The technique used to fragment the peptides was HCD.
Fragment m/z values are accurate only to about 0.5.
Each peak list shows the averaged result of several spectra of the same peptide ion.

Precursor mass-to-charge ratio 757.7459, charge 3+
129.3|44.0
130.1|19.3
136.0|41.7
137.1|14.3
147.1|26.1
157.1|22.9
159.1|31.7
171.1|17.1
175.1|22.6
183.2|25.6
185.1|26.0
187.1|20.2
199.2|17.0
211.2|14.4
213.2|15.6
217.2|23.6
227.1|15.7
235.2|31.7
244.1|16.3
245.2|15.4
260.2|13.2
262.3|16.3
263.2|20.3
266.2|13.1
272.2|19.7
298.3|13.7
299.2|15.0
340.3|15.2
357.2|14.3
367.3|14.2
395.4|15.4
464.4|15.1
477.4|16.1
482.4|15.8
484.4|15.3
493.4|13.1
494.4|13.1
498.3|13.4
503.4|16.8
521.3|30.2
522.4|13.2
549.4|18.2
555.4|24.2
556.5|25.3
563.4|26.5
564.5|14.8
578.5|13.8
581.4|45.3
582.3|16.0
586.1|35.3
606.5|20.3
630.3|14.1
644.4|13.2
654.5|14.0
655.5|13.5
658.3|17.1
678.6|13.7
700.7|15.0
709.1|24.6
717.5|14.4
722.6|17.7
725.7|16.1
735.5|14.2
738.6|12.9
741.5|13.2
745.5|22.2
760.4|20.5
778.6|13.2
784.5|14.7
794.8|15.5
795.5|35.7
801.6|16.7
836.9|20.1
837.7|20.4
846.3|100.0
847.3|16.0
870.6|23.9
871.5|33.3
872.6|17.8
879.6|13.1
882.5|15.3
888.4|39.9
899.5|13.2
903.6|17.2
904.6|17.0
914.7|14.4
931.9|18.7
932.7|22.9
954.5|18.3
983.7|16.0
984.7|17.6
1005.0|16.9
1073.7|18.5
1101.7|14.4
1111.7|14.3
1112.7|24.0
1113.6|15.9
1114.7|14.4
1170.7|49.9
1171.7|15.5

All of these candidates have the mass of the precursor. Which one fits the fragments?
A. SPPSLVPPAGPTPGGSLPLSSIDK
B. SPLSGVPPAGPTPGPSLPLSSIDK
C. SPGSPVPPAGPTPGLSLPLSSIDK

The answer is A.

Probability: 0.99
Peak assignments: 846.3 -> y18^2+; 1170.7 -> y12; 581.4 -> b6; 586.1 -> y12^2+; 147.1 -> y1; 185.1 -> b2; 157.1 -> a2; 1073.7 -> y11; 549.4 -> y5; 872.6 -> y8; 903.6 -> b10; 262.3 -> y2; 244.1 -> y2-H2O; 582.3 -> b6 13C; 482.4 -> b5; 1171.7 -> y12 13C; 700.7 -> b16^2+; 1101.7 -> b12; 357.2 -> y3-H2O